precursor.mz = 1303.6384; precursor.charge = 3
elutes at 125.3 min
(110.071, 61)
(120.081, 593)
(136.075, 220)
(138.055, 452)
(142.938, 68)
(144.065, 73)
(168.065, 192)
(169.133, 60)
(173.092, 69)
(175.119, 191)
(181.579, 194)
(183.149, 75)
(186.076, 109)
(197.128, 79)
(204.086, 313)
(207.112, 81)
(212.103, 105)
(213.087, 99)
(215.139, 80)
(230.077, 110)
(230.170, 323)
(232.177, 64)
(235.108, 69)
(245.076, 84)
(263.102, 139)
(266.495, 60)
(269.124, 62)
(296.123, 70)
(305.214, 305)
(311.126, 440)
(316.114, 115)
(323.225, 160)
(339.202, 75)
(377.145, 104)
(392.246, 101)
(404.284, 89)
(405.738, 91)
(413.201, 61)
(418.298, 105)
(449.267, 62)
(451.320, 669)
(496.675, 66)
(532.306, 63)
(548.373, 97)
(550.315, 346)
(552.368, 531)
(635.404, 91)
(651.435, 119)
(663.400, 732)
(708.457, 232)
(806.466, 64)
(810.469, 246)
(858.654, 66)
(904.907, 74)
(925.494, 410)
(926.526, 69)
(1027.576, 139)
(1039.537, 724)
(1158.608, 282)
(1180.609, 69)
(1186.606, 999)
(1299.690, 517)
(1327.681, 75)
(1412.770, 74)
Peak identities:
y1 +K(tmtpro)	451.320
y2 +T	552.368
y3 +V	651.435
y4 +G	708.457
y5 +W(diox)	926.526
y6 +T	1027.576
y9 +GNE	1327.681
b1 +(tmtpro)-S	392.246
b2 +G	449.267
b3 +T	550.315
b4 +I	663.400
b5 +F	810.469
b6 +D	925.494
b7 +N	1039.537
b8 +F	1186.606
b9 +L	1299.690
b10 +I	1412.770
b3-H2O	532.306
a4	635.404
a8	1158.608
int. TI-H2O	197.128
int. AY-CO	207.112
int. TI	215.139
int. DN	230.077
int. AY	235.108
int. DE	245.076
int. FD	263.102
int. DEA	316.114
int. FDN	377.145
F immonium	120.081
Y immonium	136.075
cleaved tag	305.214
Candidate: (tmtpro)-SGTIFDNFLITNDEAYAEEFGNETW(diox)GVTK(tmtpro)
Estimated confidence: 90%
Modified residues: a TMTpro tag on the N-terminus, dioxidation on W25 and a TMTpro tag on K29; Molecular formula: C163[13C]14H260N36[15N]4O59; Explained intensity: 67%; Bond coverage: 17 of 28; Protein: Calreticulin (Calr, P14211); Species: Mus musculus; Measured neutral mass: 3907.893 Da

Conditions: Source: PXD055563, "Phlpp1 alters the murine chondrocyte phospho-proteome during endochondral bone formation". The material is from Mus musculus. Conditions of this sample: material: chondrocytes; extract: total protein (unenriched); fraction: 07. Digestion of the proteins employed trypsin. Instrument = Orbitrap Fusion Lumos.